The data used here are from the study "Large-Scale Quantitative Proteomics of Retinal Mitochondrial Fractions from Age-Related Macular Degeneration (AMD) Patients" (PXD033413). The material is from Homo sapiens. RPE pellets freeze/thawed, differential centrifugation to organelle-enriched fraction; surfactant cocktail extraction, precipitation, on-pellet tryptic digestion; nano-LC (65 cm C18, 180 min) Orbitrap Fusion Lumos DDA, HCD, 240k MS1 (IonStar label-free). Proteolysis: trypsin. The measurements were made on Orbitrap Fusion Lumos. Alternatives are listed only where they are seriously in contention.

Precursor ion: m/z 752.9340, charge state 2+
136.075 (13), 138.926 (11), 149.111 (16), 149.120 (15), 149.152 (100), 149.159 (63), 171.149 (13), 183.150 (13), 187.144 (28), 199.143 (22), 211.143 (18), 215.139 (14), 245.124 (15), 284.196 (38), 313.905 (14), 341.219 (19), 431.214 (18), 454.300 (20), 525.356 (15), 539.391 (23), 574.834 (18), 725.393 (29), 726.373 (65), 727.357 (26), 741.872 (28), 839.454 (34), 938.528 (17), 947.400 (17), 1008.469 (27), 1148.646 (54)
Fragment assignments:
171.15 → a2
199.14 → b2
574.83 → y10++
726.37 → y6
839.45 → y7
938.53 → y8
1148.65 → y10
Interpretation: VVSAPLVLPWNPGR
Conf.: 0.90
Also possible: none found
Modifications: none
Calculated monoisotopic mass: 1503.8562 Da
Mass error: -1.8 ppm
Bond coverage: 5 of 13
Source protein: Leucine-rich repeat neuronal protein 2 (LRRN2, O75325)
Organism: Homo sapiens
Stretches of unproven order: S3-A4, P5-L6, P9-R14